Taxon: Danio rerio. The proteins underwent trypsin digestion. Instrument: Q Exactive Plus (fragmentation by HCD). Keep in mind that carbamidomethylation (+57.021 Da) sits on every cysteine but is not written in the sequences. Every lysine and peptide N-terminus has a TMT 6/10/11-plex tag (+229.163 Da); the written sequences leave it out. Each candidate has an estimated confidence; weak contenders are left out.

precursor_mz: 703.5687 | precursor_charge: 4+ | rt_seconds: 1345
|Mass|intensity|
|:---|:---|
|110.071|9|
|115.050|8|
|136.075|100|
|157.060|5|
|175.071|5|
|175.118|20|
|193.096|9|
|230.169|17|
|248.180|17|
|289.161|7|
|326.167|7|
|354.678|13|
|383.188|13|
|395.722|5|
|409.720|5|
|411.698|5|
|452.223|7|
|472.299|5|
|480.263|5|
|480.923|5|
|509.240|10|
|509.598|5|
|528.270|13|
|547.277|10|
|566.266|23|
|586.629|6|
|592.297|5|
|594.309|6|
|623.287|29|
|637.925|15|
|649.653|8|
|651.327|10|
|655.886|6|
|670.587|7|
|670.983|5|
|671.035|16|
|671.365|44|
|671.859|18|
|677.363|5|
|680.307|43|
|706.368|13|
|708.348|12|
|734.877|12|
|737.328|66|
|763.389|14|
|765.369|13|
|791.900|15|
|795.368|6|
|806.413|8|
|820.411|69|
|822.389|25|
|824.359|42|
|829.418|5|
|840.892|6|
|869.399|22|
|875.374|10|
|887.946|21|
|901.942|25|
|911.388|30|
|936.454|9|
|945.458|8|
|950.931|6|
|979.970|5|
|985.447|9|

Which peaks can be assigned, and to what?
* 175.12 = y1
* 289.16 = y2
* 452.22 = y3
* 509.24 = y4
* 566.27 = y5
* 623.29 = y6
* 680.31 = y7
* 737.33 = y8
* 824.36 = y9
* 911.39 = y10
* 480.26 = b2
* 594.31 = b4
* 651.33 = b5
* 708.35 = b6
* 765.37 = b7
* 822.39 = b8
* 985.45 = b9
* 671.86 = b10 2+
* 840.89 = b14 2+
* 869.40 = b15 2+
* 950.93 = b16 2+
* 706.37 = b11-H3PO4 2+
* 734.88 = b12-H3PO4 2+
* 763.39 = b13-H3PO4 2+
* 791.90 = b14-H3PO4 2+
* 820.41 = b15-H3PO4 2+
* 901.94 = b16-H3PO4 2+
* 945.46 = b17-H3PO4 2+
* 115.05 = GG internal
* 157.06 = SS-H2O internal
* 175.07 = SS internal
* 136.08 = Imm-Y
* 230.17 = tag ion

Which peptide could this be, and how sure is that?
SYGGGGGGYKS[Phospho]GGGGYSSGGGGGYNR
Estimated confidence: 99%

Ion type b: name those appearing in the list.
b2, b4, b5, b6, b7, b8, b9, b10, b14, b15 and b16.

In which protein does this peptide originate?
Cold-inducible RNA-binding protein A (cirbpa, Q566W6), residues 136 to 161.